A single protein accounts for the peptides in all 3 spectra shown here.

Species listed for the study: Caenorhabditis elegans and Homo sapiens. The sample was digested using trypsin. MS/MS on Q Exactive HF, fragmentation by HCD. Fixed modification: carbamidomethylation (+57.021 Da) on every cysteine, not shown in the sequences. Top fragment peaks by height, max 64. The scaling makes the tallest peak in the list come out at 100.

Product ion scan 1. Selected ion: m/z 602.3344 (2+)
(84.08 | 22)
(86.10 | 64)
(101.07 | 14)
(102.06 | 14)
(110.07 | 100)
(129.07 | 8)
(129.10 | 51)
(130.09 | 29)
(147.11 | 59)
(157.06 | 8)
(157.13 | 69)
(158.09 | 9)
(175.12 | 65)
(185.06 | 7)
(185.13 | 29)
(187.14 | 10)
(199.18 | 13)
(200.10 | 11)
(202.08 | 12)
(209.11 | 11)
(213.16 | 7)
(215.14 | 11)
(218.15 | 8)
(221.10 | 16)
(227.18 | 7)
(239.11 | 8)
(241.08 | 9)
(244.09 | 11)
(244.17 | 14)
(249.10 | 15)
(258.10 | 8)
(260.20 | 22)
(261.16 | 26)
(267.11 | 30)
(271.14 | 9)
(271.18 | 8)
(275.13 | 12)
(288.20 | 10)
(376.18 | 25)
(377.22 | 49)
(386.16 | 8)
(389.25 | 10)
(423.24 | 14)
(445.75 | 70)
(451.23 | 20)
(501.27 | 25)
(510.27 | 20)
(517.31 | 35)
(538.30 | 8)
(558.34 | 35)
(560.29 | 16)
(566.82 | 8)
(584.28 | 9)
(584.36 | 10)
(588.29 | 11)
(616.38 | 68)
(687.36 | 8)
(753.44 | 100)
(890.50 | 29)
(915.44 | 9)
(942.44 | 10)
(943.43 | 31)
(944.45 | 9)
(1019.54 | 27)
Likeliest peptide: AIEHHVQTIR
Match confidence: confident
Close rivals: none found
Fragment assignments: 175.12 y1+ | 288.20 y2+ | 389.25 y3+ | 517.31 y4+ | 616.38 y5+ | 753.44 y6+ | 377.22 y6++ | 890.50 y7+ | 445.75 y7++ | 1019.54 y8+ | 510.27 y8++ | 566.82 y9++ | 185.13 b2+ | 451.23 b4+ | 588.29 b5+ | 687.36 b6+ | 158.09 y1-NH3+ | 271.18 y2-NH3+ | 501.27 y8-H2O++ | 157.13 a2+ | 423.24 a4+ | 560.29 a5+ | 187.14 internal TI-CO | 215.14 internal TI | 239.11 internal EH-CO | 249.10 internal EH-H2O | 267.11 internal EH | 275.13 internal HH | 86.10 L/I immonium | 101.07 Q immonium | 102.06 E immonium | 110.07 H immonium

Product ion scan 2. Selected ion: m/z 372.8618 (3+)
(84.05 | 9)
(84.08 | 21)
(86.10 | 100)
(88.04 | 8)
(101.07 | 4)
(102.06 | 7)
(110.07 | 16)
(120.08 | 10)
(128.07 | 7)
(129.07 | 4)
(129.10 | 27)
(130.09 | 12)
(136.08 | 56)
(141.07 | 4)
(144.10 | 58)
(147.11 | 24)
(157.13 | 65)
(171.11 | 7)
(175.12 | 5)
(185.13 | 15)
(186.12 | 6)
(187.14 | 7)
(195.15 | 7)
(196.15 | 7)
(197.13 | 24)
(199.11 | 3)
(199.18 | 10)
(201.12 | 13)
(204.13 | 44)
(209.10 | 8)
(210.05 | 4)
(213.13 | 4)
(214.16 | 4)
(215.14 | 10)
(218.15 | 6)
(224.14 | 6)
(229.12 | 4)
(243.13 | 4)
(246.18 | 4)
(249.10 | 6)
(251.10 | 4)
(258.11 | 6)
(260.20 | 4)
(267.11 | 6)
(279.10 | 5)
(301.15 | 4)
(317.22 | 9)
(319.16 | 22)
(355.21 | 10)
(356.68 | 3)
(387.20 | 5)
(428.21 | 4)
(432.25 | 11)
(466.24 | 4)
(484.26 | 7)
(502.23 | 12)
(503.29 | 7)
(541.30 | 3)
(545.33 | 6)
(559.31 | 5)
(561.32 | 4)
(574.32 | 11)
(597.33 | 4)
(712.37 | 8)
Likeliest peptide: QLYDIEHAK
Match confidence: confident
Close rivals: none found
Fragment assignments: 147.11 y1+ | 218.15 y2+ | 355.21 y3+ | 484.26 y4+ | 597.33 y5+ | 712.37 y6+ | 356.68 y6++ | 129.10 y1-H2O+ | 130.09 y1-NH3+ | 201.12 y2-NH3+ | 466.24 y4-H2O+ | 224.14 b2-H2O+ | 387.20 b3-H2O+ | 502.23 b4-H2O+ | 101.07 a1+ | 214.16 a2+ | 84.05 E-H2O immonium | 84.08 K-NH3 immonium | 86.10 L/I immonium | 88.04 D immonium | 102.06 E immonium | 110.07 H immonium | 136.08 Y immonium

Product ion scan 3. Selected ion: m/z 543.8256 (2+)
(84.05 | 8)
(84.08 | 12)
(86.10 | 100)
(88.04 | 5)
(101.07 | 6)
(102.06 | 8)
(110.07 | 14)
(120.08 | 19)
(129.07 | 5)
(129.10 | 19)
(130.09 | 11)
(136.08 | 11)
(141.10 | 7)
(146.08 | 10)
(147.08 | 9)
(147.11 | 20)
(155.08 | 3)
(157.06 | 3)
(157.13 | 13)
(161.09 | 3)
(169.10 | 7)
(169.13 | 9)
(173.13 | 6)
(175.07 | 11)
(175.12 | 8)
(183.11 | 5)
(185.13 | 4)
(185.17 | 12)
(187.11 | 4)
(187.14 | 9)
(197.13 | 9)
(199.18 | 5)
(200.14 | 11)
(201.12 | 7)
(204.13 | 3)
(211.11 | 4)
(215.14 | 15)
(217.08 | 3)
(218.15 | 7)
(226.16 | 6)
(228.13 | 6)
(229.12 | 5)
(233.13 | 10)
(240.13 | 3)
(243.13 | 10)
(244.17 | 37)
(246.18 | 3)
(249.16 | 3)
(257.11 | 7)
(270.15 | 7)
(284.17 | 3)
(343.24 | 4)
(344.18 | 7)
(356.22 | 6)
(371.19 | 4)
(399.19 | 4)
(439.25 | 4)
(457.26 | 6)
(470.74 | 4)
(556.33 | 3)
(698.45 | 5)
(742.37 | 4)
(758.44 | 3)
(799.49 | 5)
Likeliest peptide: SSLTIELVPK
Match confidence: confident
Close rivals: none found
Fragment assignments: 147.11 y1+ | 244.17 y2+ | 343.24 y3+ | 698.45 y6+ | 799.49 y7+ | 175.07 b2+ | 129.10 y1-H2O+ | 130.09 y1-NH3+ | 226.16 y2-H2O+ | 157.06 b2-H2O+ | 270.15 b3-H2O+ | 371.19 b4-H2O+ | 147.08 a2+ | 344.18 internal TIE | 356.22 internal IEL | 457.26 internal LTIE | 84.05 E-H2O immonium | 84.08 K-NH3 immonium | 86.10 L/I immonium | 102.06 E immonium

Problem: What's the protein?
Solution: MICOS complex subunit MIC60-2 (immt-2, Q9XXN2, Caenorhabditis elegans).

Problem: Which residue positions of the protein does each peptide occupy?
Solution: AIEHHVQTIR (176-185), QLYDIEHAK (407-415), SSLTIELVPK (564-573).

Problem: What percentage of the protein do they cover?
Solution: 29 of the 654 residues, or 4%.